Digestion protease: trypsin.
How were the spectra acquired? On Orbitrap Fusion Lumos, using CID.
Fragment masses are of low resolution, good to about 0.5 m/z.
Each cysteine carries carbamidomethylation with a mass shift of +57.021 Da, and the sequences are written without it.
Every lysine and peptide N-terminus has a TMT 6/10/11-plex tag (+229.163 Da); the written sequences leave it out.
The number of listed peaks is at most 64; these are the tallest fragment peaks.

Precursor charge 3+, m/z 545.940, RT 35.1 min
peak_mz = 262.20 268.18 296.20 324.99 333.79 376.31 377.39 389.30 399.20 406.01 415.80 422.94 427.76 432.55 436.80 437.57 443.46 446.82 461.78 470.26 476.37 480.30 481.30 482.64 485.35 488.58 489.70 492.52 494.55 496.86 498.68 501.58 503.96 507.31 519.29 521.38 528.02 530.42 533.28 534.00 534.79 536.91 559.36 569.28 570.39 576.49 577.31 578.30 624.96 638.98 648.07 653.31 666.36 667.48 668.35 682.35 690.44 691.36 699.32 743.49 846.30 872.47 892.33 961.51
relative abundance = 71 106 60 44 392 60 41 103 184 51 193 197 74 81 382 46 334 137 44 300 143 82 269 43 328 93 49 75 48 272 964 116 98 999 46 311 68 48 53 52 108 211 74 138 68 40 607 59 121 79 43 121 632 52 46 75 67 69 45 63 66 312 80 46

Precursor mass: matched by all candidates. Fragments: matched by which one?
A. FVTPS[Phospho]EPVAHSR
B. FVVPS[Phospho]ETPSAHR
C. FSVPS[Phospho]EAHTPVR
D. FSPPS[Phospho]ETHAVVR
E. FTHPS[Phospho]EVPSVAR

Answer: A (FVTPS[Phospho]EPVAHSR).

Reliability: highly likely
Peak assignments: {"262.20": "y2", "333.79": "y6(2+)", "389.30": "y7-18(2+)", "399.20": "y3", "436.80": "b6-98(2+)", "470.26": "y4", "476.37": "b2", "481.30": "y9-98(2+)", "485.35": "b7-98(2+)", "521.38": "y9-18(2+)", "530.42": "y9(2+)", "559.36": "b3-18", "569.28": "y5", "577.31": "b3", "578.30": "b3+i", "638.98": "b10-98(2+)", "666.36": "y6", "667.48": "y6+i", "682.35": "b11-98(2+)", "743.49": "b5-98", "872.47": "b6-98", "961.51": "y9-98"}